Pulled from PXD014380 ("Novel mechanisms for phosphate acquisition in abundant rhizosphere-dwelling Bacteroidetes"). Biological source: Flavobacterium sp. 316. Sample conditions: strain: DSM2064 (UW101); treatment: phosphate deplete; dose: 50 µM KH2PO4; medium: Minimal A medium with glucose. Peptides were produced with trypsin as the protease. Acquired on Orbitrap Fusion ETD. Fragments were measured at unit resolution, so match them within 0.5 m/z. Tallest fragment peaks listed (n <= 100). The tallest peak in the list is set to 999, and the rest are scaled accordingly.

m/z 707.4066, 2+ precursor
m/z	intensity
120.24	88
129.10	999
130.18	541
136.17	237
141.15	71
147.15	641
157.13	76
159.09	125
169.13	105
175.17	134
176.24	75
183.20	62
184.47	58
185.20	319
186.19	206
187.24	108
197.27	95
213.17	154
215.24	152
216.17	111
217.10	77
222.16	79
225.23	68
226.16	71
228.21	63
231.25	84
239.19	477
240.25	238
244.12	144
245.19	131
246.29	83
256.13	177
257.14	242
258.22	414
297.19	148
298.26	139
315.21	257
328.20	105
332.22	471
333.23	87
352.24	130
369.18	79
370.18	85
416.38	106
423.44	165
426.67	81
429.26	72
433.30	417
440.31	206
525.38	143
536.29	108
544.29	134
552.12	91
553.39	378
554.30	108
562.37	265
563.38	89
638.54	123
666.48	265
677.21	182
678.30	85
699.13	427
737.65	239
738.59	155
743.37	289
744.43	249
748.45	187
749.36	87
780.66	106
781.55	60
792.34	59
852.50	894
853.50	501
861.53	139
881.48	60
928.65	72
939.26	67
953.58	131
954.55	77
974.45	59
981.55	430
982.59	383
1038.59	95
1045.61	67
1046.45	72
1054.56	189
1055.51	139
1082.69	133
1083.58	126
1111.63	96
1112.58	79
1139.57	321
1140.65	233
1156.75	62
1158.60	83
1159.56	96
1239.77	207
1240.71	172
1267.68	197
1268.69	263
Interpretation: VRLAILADETGQK (99%)
Calculated mass: 1412.7987 Da
Precursor error: -0.1 ppm
Bond coverage: 11 of 12
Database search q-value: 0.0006
From protein: GldK (pkn1_2, A0A1G5KD68)
Assignments: y1-H2O at 129.10; y1 at 147.15; a2 at 228.21; b2-NH3 at 239.19; b2 at 256.13; y2-H2O at 257.14; y3-NH3 at 315.21; y3 at 332.22; b3-NH3 at 352.24; b3 at 369.18; y4 at 433.30; b4 at 440.31; a5 at 525.38; b5-NH3 at 536.29; y5-H2O at 544.29; b5 at 553.39; b5 isotope at 554.30; y5 at 562.37; y5 isotope at 563.38; a6 at 638.54; b6 at 666.48; y6 at 677.21; y6 isotope at 678.30; b7 at 737.65; y7 at 748.45; y7 isotope at 749.36; b8 at 852.50; b8 isotope at 853.50; y8 at 861.53; a9 at 953.58; y9 at 974.45; b9 at 981.55; y10 at 1045.61; b10 at 1082.69; a11 at 1111.63; b11 at 1139.57; y11 at 1158.60; a12 at 1239.77; b12 at 1267.68